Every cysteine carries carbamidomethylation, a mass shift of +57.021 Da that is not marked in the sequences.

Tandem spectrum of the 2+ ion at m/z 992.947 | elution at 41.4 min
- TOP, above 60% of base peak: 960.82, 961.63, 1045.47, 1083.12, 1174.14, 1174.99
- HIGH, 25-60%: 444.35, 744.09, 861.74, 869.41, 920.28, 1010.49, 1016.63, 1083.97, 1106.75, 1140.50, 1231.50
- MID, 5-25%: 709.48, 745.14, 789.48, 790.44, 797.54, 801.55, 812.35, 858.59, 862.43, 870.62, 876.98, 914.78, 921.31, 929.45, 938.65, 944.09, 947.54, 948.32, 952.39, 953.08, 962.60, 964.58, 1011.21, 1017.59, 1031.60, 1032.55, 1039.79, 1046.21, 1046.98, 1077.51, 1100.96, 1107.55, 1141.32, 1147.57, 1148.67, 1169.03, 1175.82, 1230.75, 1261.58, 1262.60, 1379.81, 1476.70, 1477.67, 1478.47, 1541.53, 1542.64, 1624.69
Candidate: M[+15.9949]DVFSQNMFCAGHPSLK
Confidence: 0.90
Close rivals: none
Elemental formula: C85H129N23O26S3 | Monoisotopic mass: 1983.8641 Da | Explained intensity: 22% | Cleavages seen: 9 of 16 | Source protein: Complement C1r subcomponent (C1R, P00736) | Location: 630-646 | Species: Homo sapiens | Neutral mass: 1983.879 Da | Stretches of unproven order: M1-V3, S5-Q6, A11-H13, P14-L16
Ion assignments: 444.35 -> y4, 709.48 -> y7, 812.35 -> y14 2+, 869.41 -> y8, 920.28 -> b16 2+, 952.39 -> b8-NH3, 1016.63 -> y9, 1017.59 -> y9 M+1, 1147.57 -> y10, 1148.67 -> y10 M+1, 1261.58 -> y11, 1262.60 -> y11 M+1, 1476.70 -> y13, 1477.67 -> y13 M+1, 1541.53 -> b13, 1542.64 -> b13 M+1

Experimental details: The origin of the sample is Homo sapiens. Cleaved with trypsin. Acquired on LTQ Orbitrap Velos. Fragment tolerance: 0.5 m/z.